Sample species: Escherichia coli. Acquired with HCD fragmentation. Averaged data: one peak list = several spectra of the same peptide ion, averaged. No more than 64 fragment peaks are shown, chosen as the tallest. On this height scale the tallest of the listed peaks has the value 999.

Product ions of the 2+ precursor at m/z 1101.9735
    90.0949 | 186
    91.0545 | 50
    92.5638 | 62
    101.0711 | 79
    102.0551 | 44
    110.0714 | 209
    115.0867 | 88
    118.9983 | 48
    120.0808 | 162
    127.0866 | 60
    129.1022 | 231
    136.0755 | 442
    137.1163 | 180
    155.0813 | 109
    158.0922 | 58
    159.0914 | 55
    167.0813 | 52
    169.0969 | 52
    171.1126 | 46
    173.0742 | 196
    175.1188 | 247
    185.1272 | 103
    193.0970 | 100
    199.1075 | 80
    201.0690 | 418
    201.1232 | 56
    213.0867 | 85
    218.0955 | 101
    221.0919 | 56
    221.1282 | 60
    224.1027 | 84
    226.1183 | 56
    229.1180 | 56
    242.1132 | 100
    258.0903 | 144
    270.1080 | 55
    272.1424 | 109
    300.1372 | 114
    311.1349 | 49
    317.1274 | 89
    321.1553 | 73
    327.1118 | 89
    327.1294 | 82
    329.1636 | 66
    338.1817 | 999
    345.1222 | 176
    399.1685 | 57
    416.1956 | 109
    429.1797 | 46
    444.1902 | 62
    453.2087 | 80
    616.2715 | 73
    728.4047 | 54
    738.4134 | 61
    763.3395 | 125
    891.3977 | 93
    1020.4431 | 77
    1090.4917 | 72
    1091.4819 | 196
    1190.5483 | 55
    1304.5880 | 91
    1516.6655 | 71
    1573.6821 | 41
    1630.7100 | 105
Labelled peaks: y1 +R = 175.1188; y2 +Y = 338.1817; y3 +D = 453.2087; y4 +Y = 616.2715; y5 +F = 763.3395; y6 +Q = 891.3977; y7 +Q[+0.9840] = 1020.4431; y8 +A = 1091.4819; y9 +V = 1190.5483; y10 +N = 1304.5880; y12 +PD = 1516.6655; y13 +G = 1573.6821; y14 +G = 1630.7100; b3 +SGP = 242.1132; b4 +C = 345.1222; b5 +V = 444.1902; y1-NH3 = 158.0922; y2-NH3 = 321.1553; b3-H2O = 224.1027; b4-H2O = 327.1118; a4 = 317.1274; a5 = 416.1956; internal GP-CO = 127.0866; internal GP = 155.0813; internal VA = 171.1126; internal PC-CO = 173.0742; internal PC = 201.0690; internal VE-CO = 201.1232; internal PD = 213.0867; internal VE = 229.1180; internal GPC = 258.0903; internal GPD = 270.1080; internal PCV = 300.1372; internal FY = 311.1349; internal PDN = 327.1294; internal PCVE = 429.1797; imm(Q) = 101.0711; imm(E) = 102.0551; imm(F) = 120.0808; imm(Y) = 136.0755
Best match: SGPCVEGGPDNVAQ[+0.9840]QFYDYR (prob. 60%); or SGPCVEGGPDN[+0.9840]VAQQFYDYR (prob. 35%); or SGPCVEGGPDNVAQQ[+0.9840]FYDYR (prob. 5%)
The site of the modification is ambiguous.
Protein match: Uncharacterized lipoprotein YbjP (ybjP, P75818)